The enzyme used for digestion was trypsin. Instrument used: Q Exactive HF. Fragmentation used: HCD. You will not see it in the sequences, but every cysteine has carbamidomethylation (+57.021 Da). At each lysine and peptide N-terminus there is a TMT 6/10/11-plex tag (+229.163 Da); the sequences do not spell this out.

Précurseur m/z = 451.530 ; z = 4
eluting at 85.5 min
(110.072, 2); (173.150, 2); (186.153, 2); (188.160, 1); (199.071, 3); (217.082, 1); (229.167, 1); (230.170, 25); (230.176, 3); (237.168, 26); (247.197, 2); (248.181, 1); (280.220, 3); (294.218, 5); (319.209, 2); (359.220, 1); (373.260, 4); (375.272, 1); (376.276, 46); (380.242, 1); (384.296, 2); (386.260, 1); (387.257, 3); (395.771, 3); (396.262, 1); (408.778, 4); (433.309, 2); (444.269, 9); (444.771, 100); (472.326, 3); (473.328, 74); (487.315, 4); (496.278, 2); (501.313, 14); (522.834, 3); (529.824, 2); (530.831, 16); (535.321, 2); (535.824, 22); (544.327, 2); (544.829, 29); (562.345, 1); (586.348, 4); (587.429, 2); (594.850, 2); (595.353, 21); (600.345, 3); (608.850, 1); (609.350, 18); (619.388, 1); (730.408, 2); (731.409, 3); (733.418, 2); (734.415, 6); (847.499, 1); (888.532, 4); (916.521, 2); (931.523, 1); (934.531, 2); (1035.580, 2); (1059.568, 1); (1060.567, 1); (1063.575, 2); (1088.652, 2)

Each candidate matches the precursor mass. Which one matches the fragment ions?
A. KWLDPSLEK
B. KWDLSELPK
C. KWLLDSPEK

Answer B: KWDLSELPK. Totals of matched b and y ions: 6 for A, 12 for B and 5 for C.

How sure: firm
Annotated peaks: b3^2 444.771, y2 473.328, y1 376.276, b5^2 544.829, y2^2 237.168, intact tag 230.170, b5-H2O^2 535.824, b6^2 609.350, b4^2 501.313, b1^2 294.218, b3 888.532, b6-H2O^2 600.345, b2^2 387.257, SE-H2O internal 199.071, b1 587.429, b5 1088.652, SE internal 217.082